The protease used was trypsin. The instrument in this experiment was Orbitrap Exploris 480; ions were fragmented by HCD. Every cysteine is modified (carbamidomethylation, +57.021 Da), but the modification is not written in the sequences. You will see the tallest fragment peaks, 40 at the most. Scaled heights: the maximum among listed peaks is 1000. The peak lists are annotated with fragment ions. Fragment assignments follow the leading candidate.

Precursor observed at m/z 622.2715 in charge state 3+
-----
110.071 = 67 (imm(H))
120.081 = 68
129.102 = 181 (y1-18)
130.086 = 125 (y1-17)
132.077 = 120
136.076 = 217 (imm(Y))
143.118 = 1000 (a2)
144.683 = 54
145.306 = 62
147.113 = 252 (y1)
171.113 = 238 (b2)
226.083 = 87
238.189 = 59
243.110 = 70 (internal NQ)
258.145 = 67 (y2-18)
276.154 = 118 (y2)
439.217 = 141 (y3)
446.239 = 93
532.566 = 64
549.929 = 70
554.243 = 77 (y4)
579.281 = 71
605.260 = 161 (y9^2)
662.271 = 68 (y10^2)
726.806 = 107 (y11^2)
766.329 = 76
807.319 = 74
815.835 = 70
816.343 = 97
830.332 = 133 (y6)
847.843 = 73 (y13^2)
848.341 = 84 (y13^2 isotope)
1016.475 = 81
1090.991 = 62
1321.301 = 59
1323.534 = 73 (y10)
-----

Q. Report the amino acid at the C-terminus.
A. K, lysine.

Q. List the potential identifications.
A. {"AVNQENEHLM[+15.9949]EDYEK": 0.99}

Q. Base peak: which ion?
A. m/z 143.118 is a2: the first 2 residues (AV), charge 1+, minus CO.